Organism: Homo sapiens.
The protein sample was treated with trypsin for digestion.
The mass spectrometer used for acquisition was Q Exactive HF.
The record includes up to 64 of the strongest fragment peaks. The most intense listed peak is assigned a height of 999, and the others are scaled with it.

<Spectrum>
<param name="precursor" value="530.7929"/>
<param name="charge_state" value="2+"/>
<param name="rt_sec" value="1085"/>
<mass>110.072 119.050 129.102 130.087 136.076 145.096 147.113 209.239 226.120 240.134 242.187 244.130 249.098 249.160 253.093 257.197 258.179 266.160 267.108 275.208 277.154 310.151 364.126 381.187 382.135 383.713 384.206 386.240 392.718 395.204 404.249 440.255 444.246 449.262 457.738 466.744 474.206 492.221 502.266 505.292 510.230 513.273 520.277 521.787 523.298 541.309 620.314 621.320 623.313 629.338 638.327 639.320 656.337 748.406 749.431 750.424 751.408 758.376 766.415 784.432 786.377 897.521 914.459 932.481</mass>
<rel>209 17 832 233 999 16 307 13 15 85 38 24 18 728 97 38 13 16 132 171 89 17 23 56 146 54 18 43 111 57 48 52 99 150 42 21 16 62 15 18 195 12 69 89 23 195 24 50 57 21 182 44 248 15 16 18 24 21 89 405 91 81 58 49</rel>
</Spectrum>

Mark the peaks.
147.113 [y1 +K] | 275.208 [y2 +K] | 404.249 [y3 +E] | 541.309 [y4 +H] | 656.337 [y5 +D] | 784.432 [y6 +K] | 392.718 [y6++] | 897.521 [y7 +L] | 449.262 [y7++] | 277.154 [b2 +YL] | 520.277 [b4 +KD] | 786.377 [b6 +HE] | 457.738 [b7++ +K] | 129.102 [y1-H2O] | 130.087 [y1-NH3] | 257.197 [y2-H2O] | 258.179 [y2-NH3] | 386.240 [y3-H2O] | 523.298 [y4-H2O] | 638.327 [y5-H2O] | 766.415 [y6-H2O] | 383.713 [y6-H2O++] | 384.206 [y6-NH3++] | 440.255 [y7-H2O++] | 502.266 [b4-H2O] | 639.320 [b5-H2O] | 249.160 [a2] | 521.787 [parent-H2O++] | 242.187 [internal LK] | 244.130 [internal KD] | 249.098 [internal HE-H2O] | 253.093 [internal DH] | 267.108 [internal HE] | 364.126 [internal DHE-H2O] | 381.187 [internal KDH] | 382.135 [internal DHE] | 395.204 [internal HEK] | 510.230 [internal KDHE] | 110.072 [imm(H)] | 136.076 [imm(Y)]

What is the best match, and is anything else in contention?
YLKDHEKK
Estimated confidence: 0.99

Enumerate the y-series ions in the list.
y1, y2, y3, y4, y5, y6 and y7.

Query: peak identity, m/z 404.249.
The signal at m/z 404.249 is annotated y3: the last 3 residues (EKK), charge 1+.

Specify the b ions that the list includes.
b2, b4, b6 and b7.